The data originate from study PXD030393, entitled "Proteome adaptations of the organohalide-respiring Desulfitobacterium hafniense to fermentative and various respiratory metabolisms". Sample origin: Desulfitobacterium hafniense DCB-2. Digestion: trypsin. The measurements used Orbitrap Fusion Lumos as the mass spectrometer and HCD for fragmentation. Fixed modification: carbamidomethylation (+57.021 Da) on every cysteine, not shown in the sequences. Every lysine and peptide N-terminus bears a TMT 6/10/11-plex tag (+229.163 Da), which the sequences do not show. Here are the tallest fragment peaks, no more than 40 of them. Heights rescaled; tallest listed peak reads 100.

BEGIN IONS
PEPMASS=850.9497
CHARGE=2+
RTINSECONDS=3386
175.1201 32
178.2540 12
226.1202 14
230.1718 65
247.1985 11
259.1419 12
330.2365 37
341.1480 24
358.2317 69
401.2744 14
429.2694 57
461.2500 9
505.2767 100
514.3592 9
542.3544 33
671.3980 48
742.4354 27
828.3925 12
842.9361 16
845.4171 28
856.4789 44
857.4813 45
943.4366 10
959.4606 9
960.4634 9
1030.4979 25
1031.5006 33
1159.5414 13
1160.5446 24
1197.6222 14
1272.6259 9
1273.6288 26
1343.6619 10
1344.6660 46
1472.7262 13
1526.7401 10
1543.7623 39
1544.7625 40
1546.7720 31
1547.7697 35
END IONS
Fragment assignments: y4 at 505.2767, b1 at 358.2317, intact tag at 230.1718, b2 at 429.2694, b4 at 671.3980, b6 isotope at 857.4813, b6 at 856.4789, a1 at 330.2365, b3 at 542.3544, y1 at 175.1201, y7 at 845.4171, b5 at 742.4354, y9 at 1030.4979, internal PQD at 341.1480, a2 at 401.2744, internal PQ at 226.1202, y10 at 1159.5414, y2-NH3 at 259.1419, y7-NH3 at 828.3925, y12 at 1343.6619, a3 at 514.3592, y8 isotope at 960.4634, y11 at 1272.6259, y8 at 959.4606
Candidate: QALEANPQDTQTR, 99%
Modifications: only the fixed ones
Chemical formula: C67[13C]4H118N21[15N]O26
Error: +9.2 ppm
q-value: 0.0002
Order not fixed by the main ion series: P7-D9, T10-T12